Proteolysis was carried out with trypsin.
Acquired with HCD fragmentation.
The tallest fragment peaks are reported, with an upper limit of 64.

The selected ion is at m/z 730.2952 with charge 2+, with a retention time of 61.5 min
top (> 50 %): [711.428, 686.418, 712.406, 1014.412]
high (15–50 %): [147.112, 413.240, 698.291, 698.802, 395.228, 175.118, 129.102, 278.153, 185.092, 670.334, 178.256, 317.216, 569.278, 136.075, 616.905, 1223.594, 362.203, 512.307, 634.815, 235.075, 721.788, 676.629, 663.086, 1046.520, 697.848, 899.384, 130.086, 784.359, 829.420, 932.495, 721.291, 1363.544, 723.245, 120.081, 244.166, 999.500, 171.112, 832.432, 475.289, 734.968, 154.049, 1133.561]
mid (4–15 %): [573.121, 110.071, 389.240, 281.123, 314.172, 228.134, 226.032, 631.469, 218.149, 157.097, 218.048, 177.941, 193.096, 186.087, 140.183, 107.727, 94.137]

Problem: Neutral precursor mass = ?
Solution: M = (m/z − 1.00728) × 2 = 1458.576 Da.

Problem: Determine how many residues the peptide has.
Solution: The peptide is 13 residues long.

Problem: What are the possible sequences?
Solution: PSNM(+15.99)DDNTSGFMK (confidence 0.99)

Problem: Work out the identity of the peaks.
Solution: y1 (147.112) | y2 (278.153) | y5 (569.278) | y6 (670.334) | y7 (784.359) | y8 (899.384) | y9 (1014.412) | b2 (185.092) | y1-H2O (129.102) | y1-NH3 (130.086) | b3-H2O (281.123) | a2 (157.097) | prec-CH4SO²⁺ (698.291) | prec-H2O²⁺ (721.291) | prec-NH3²⁺ (721.788) | imm(F) (120.081)

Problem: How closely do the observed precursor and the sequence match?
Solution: Calculated m/z 730.2950 implies an error of +0.2 ppm.

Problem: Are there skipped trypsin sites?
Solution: Count: 0.

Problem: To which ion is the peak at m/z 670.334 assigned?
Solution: m/z: 670.334 | Ion: y6 | Description: the last 6 residues (TSGFMK), charge 1+

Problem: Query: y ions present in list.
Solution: y1, y2, y5, y6, y7, y8 and y9.